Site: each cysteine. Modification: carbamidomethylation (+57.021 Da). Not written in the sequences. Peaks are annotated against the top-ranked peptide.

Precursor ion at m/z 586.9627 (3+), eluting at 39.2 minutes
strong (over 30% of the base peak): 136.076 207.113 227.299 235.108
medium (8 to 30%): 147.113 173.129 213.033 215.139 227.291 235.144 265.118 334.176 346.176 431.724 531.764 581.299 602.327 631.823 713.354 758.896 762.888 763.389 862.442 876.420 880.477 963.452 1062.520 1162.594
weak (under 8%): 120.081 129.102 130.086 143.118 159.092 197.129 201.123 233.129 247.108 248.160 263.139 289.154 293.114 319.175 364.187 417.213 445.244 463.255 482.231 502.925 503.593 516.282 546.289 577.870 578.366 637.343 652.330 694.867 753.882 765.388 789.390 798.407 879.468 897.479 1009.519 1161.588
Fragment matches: y1 +K (147.113); y2 +T (248.160); y5 +EQF (652.330); y6 +H (789.390); y7 +S (876.420); y8 +S (963.452); y8++ (482.231); y9 +V (1062.520); y9++ (531.764); y10 +V (1161.588); y10++ (581.299); y11++ +T (631.823); y12++ +Y (713.354); y13++ +V (762.888); y14++ +A (798.407); b2 +YA (235.108); b3 +V (334.176); y1-H2O (129.102); y1-NH3 (130.086); y13-H2O++ (753.882); a2 (207.113); int TV-CO (173.129); int TV (201.123); int VY-CO (235.144); int YT-H2O (247.108); int VY (263.139); int YT (265.118); int VYT-H2O (346.176); int VYT (364.187); int VYTV (463.255); immonium F (120.081); immonium Y (136.076); y13++ 13C (763.389); y10 13C (1162.594)
Peptide call: YAVYTVVSSHEQFTK
Probability correct: 99%
PTMs: none
Theoretical neutral mass: 1757.8625 Da
Explained intensity: 68%
Cleavages seen: 12 of 14
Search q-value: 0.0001
Source protein: Integrin alpha-X (ITGAX, P20702)
Location: 922-936
Precursor neutral mass: 1757.866 Da
Order not shown by the fragments: E11-F13

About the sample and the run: Biological source: Homo sapiens. Proteolysis: trypsin. Fragment spectra were generated by HCD and measured on Orbitrap Exploris 480.